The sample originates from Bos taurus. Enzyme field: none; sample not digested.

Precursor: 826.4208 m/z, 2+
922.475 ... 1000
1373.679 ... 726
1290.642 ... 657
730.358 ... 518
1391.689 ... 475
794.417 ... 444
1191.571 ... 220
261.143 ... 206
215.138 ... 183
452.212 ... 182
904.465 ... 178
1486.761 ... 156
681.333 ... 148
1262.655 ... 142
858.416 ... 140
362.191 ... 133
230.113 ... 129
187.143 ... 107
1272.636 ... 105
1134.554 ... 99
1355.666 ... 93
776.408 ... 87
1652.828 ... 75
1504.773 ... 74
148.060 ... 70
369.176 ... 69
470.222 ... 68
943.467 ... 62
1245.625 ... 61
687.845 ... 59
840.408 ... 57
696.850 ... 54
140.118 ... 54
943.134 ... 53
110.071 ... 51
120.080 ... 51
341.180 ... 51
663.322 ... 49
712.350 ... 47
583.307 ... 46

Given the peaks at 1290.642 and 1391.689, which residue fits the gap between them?
Gap: 101.047 | Match: threonine (T) | Residue mass: 101.048

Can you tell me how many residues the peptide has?
The peptide has 15 residues.

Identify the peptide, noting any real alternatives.
EHGPFLIQPDGVTLE 99%

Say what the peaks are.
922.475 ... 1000 [b8+]
1373.679 ... 726 [b13-H2O+]
1290.642 ... 657 [b12+]
730.358 ... 518 [y7+]
1391.689 ... 475 [b13+]
794.417 ... 444 [b7+]
1191.571 ... 220 [b11+]
261.143 ... 206 [y2+]
215.138 ... 183 [internal-TL]
452.212 ... 182 [n/a]
904.465 ... 178 [b8-H2O+]
1486.761 ... 156 [b14-H2O+]
681.333 ... 148 [b6+]
1262.655 ... 142 [a12+]
858.416 ... 140 [y8+]
362.191 ... 133 [y3+]
230.113 ... 129 [n/a]
187.143 ... 107 [internal-TL-CO]
1272.636 ... 105 [b12-H2O+]
1134.554 ... 99 [b10+]
1355.666 ... 93 [n/a]
776.408 ... 87 [b7-H2O+]
1652.828 ... 75 [n/a]
1504.773 ... 74 [b14+]
148.060 ... 70 [y1+]
369.176 ... 69 [internal-PDGV]
470.222 ... 68 [internal-PDGVT]
943.467 ... 62 [n/a]
1245.625 ... 61 [n/a]
687.845 ... 59 [n/a]
840.408 ... 57 [y8-H2O+]
696.850 ... 54 [n/a]
140.118 ... 54 [n/a]
943.134 ... 53 [n/a]
110.071 ... 51 [H immonium]
120.080 ... 51 [F immonium]
341.180 ... 51 [n/a]
663.322 ... 49 [b6-H2O+]
712.350 ... 47 [y7-H2O+]
583.307 ... 46 [internal-PDGVTL]

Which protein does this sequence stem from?
Lysosomal protective protein (CTSA, Q3MI05), residues 96 to 110; number of other genes with the same peptide: 2.

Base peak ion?
m/z 922.475 represents b8+, namely the first 8 residues (EHGPFLIQ), charge 1+.

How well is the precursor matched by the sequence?
Calc. m/z 826.4199, error +1.0 ppm.

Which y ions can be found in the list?
y1, y2, y3, y7 and y8.